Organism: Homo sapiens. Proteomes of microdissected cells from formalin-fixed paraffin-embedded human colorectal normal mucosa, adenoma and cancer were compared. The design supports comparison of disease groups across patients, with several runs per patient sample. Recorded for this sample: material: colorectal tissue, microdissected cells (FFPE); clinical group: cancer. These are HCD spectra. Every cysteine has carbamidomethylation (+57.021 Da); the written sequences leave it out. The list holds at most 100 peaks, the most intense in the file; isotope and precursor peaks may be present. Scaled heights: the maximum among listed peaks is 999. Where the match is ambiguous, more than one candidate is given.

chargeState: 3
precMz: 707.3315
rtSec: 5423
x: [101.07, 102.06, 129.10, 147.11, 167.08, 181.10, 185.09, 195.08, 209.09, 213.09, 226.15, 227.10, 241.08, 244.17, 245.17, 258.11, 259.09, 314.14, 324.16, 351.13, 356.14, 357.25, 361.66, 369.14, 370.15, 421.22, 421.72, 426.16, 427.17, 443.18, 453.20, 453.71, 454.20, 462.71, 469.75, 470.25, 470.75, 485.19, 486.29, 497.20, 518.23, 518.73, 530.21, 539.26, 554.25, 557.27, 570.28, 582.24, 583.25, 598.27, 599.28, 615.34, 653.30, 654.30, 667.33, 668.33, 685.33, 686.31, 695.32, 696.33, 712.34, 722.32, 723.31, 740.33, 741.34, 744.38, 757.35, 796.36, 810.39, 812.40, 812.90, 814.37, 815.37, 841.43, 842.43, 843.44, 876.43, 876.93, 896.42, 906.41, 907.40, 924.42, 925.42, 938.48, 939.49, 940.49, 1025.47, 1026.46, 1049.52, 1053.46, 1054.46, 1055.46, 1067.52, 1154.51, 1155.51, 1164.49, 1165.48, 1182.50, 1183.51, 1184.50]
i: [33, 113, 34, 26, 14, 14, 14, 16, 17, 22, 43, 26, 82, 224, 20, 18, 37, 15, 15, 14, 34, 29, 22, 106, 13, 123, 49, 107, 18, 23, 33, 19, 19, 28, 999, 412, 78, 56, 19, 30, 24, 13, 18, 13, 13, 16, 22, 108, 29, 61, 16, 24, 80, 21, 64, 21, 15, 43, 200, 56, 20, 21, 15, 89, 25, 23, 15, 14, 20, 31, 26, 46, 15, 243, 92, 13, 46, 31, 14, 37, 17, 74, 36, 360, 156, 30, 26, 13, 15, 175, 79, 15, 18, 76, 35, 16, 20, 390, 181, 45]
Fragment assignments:
y8++ 469.75
y8++ M+1 470.25
b11 1182.50
y8 938.48
y7 841.43
y2 244.17
internal-PPEEEI 695.32
b11 M+1 1183.51
b10 1053.46
y8 M+1 939.49
y7++ 421.22
immonium E 102.06
internal-PPEEE 582.24
b4 426.16
b3 369.14
y7 M+1 842.43
b7 740.33
b2 241.08
b6 653.30
b10 M+1 1054.46
y8++ M+2 470.75
a11 1154.51
b9 924.42
internal-PEEEI 598.27
internal-PEEE 485.19
internal-PPEEEI M+1 696.33
y7++ M+1 421.72
y16++ 876.43
b11 M+2 1184.50
y2-H2O 226.15
internal-EE 259.09
b9-H2O 906.41
b9 M+1 925.42
a11 M+1 1155.51
y1-H2O 129.10
internal-EEP 356.14
immonium Q 101.07
internal-EEPP 453.20
y14++ 812.40
y16++ M+1 876.93
b5 497.20
y8 M+2 940.49
internal-PPEEE M+1 583.25
y3 357.25
b9++ 462.71
a10 1025.47
y1 147.11
internal-EP 227.10
y14++ M+1 812.90
b7 M+1 741.34
b10-H2O++ 518.23
y5 615.34
internal-PSEE 443.18
y6 744.38
b7-H2O++ 361.66
a2 213.09
b7-H2O 722.32
b6 M+1 654.30
a7 712.34
y2 M+1 245.17
b11-NH3 1165.48
b9-H2O++ M+1 454.20
b9-H2O++ 453.71
y4 486.29
y9 1067.52
internal-EQ 258.11
b4 M+1 427.17
b9-H2O M+1 907.40
internal-EP-H2O 209.09
b11-H2O 1164.49
internal-PEEEI M+1 599.28
b7-NH3 723.31
internal-EPP 324.16
y9-H2O 1049.52
b10 M+2 1055.46
internal-PSE 314.14
b3-H2O 351.13
a9 896.42
internal-SP-H2O 167.08
internal-SP 185.09
b10-H2O++ M+1 518.73
b3 M+1 370.15
a10 M+1 1026.46
y7 M+2 843.44
Possible sequences:
1. (pyro)-QEQGARSPSEEPPEEEIPK - 99%
Monoisotopic mass: 2118.9706 Da; Backbone bonds with an ion: 16 of 18; Protein match: Protein disulfide-isomerase A2 (PDIA2, Q13087); Protein positions: 22-40; Observed mass: 2118.973 Da; Residues the ladder does not order: Q1-E2, P8-S9